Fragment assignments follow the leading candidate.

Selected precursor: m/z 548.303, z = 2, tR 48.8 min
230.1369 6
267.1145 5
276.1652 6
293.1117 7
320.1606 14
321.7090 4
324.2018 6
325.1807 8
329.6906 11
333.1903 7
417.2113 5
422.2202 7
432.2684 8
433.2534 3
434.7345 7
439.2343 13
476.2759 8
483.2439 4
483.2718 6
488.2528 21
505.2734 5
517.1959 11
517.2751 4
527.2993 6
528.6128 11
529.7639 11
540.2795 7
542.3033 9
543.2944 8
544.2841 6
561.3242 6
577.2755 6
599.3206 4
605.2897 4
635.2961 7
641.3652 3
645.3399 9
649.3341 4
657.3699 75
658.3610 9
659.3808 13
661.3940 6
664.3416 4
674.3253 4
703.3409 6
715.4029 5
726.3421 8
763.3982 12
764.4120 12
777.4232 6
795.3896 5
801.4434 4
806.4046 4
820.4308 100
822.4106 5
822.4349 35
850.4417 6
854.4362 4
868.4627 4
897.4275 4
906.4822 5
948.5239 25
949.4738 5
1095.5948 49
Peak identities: 333.1903 is y2; 657.3699 is y5; 820.4308 is y6; 948.5239 is y7; 276.1652 is b2; 439.2343 is b3; 664.3416 is b5; 542.3033 is y4-H2O; 543.2944 is y4-NH3; 1095.5948 is precursor; 517.2751 is internal-KYPQ
ID: FKYPQVWK, probability 99%
Cleavages seen: 5 of 7
Source protein: TonB-dependent transporter Oar-like beta-barrel domain-containing protein (Fjoh_3841, A5FD66)
Protein positions: 733-740
Taxon: Flavobacterium johnsoniae
Measured neutral mass: 1094.591 Da
Order taken from the database: P4-Q5, W7-K8

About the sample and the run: In terms of species, the sample is from Flavobacterium johnsoniae. Experimental condition: medium: CYE medium. enzyme=trypsin. The instrument in this experiment was timsTOF Pro.